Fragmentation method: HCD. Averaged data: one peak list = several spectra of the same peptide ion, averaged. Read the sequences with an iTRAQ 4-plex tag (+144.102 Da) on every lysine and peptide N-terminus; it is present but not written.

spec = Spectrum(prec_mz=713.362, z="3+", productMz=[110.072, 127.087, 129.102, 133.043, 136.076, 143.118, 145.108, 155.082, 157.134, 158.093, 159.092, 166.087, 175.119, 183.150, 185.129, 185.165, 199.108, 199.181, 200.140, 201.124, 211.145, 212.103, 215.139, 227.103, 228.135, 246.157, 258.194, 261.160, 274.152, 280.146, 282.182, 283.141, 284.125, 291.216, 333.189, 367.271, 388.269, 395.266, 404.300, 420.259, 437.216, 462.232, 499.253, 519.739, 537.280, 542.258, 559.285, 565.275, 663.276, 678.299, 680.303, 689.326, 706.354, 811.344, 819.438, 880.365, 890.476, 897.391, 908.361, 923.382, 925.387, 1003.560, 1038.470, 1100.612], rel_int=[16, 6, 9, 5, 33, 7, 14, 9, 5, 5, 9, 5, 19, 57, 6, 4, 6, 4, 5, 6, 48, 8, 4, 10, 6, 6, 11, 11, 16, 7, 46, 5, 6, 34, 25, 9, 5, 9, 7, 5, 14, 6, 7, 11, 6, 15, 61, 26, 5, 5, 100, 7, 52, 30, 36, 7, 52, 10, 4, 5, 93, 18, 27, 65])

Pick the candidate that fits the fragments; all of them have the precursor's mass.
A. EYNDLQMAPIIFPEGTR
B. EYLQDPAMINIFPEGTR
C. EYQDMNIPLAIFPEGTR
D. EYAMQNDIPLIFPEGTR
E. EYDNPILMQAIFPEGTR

Answer: C

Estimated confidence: 0.99
Peak annotations: 136.08 -> imm. Y, 145.11 -> cleaved tag, 157.13 -> LA-CO internal, 158.09 -> y1-NH3, 175.12 -> y1, 183.15 -> IP-CO internal, 185.13 -> LA internal, 199.11 -> PE-CO internal, 200.14 -> NI-CO internal, 211.15 -> IP internal, 227.10 -> PE internal, 228.14 -> NI internal, 246.16 -> a1, 261.16 -> IF internal, 274.15 -> b1, 280.15 -> y5++, 282.18 -> PLA internal, 284.13 -> PEG internal, 333.19 -> y3, 395.27 -> IPLA internal, 437.22 -> b2, 462.23 -> y4, 537.28 -> a3, 542.26 -> y5-NH3, 559.29 -> y5, 565.28 -> b3, 663.28 -> b4-NH3, 680.30 -> b4, 689.33 -> y6-NH3, 706.35 -> y6, 811.34 -> b5, 819.44 -> y7, 890.48 -> y8, 897.39 -> a6, 908.36 -> b6-NH3, 925.39 -> b6, 1003.56 -> y9, 1038.47 -> b7, 1100.61 -> y10